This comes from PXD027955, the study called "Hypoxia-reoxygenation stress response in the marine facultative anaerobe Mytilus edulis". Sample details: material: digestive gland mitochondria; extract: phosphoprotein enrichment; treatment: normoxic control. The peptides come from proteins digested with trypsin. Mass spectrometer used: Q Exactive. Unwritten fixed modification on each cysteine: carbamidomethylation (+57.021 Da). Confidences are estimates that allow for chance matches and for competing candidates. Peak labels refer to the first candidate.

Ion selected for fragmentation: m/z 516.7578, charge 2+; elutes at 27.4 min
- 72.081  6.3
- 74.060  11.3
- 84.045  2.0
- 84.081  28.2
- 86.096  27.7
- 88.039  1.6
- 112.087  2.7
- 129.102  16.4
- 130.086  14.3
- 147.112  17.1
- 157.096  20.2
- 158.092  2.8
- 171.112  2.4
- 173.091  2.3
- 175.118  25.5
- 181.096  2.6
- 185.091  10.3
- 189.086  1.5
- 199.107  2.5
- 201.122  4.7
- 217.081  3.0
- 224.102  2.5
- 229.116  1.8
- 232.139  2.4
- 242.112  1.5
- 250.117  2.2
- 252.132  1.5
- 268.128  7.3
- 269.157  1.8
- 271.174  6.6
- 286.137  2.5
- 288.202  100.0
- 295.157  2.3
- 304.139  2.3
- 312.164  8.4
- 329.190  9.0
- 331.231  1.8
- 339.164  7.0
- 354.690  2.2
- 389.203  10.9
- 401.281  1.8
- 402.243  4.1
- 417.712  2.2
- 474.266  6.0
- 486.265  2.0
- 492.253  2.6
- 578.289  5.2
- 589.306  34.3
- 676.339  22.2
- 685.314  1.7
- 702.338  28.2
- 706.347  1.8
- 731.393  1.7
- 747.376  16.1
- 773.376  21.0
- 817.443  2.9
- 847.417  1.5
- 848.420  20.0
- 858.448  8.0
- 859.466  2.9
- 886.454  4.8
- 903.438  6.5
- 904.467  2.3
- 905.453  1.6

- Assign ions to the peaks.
  175.12: y1+ +R | 232.14: y2+ +G | 329.19: y3+ +P | 492.25: y4+ +Y | 589.31: y5+ +P | 295.16: y5++ | 676.34: y6+ +S | 747.38: y7+ +A | 848.42: y8+ +T | 185.09: b2+ +SP | 286.14: b3+ +T | 158.09: y1-NH3+ | 312.16: y3-NH3+ | 268.13: b3-H2O+ | 339.16: b4-H2O+ | 157.10: a2+ | 74.06: T immonium | 112.09: R-NH3 immonium

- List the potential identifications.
  SPTASPYPGR, probability 99%

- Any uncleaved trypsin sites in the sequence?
  No.

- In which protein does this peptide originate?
  Otopetrin-2 (MEDL_66828, A0A8S3VJZ8), residues 140 to 149.

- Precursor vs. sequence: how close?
  By calculation the m/z is 516.7591, which means an error of -2.5 ppm.

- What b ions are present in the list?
  b2 and b3.